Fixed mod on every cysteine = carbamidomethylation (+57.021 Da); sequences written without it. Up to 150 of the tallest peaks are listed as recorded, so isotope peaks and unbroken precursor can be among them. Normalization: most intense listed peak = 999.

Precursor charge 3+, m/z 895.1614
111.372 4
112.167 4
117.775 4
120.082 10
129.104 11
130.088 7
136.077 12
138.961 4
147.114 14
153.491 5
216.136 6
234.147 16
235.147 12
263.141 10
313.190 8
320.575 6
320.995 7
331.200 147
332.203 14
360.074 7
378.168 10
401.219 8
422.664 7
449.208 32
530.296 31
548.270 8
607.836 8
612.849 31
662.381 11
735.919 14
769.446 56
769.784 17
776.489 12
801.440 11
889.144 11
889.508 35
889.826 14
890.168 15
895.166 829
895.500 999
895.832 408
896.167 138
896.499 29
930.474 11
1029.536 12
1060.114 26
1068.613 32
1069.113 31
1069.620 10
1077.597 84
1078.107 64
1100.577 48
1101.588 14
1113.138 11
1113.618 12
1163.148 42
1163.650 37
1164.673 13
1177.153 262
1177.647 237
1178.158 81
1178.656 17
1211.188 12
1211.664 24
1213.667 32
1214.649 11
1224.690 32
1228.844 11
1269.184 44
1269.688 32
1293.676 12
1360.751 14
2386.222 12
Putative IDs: {"VYDAVPRPVVQVFIAVERDAQPSK": "99%"}
Modified residues: none | Molecular formula: C122H195N33O35 | Calculated mass: 2682.4493 Da | Share of listed intensity explained: 92% | Bonds covered: 16 of 23 | Protein: SLAM family member 8 (SLAMF8, Q9P0V8) | Taxon: Homo sapiens | Observed mass: 2682.462 Da
Fragment matches: 120.082 imm. F, 129.104 y1-H2O, 130.088 y1-NH3, 136.077 imm. Y, 147.114 y1, 216.136 y2-H2O, 234.147 y2, 235.147 a2, 263.141 b2, 313.190 y3-H2O, 331.200 y3, 332.203 y3 isotope, 378.168 b3, 401.219 b7^2+, 449.208 b4, 530.296 y5, 548.270 b5, 612.849 b11^2+, 662.381 b12^2+, 735.919 b13^2+, 769.446 y21^3+, 769.784 y21^3+ isotope, 801.440 b7, 895.166 parent^3+, 895.500 parent^3+ isotope, 895.832 parent^3+ 2nd isotope, 896.167 parent^3+ 3rd isotope, 930.474 y8, 1029.536 y9, 1060.114 y19-NH3^2+, 1068.613 y19^2+, 1069.113 y19^2+ isotope, 1069.620 y19^2+ 2nd isotope, 1077.597 b19^2+, 1078.107 b19^2+ isotope, 1100.577 y10, 1101.588 y10 isotope, 1113.138 b20^2+, 1177.153 b21^2+, 1177.647 b21^2+ isotope, 1178.158 b21^2+ 2nd isotope, 1178.656 b21^2+ 3rd isotope, 1211.188 y22^2+, 1213.667 y11, 1224.690 b11, 1269.184 b23^2+, 1269.688 b23^2+ isotope, 1360.751 y12

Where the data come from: The analysed material came from Homo sapiens. Proteins were cut into peptides with trypsin. The fragmentation method was HCD.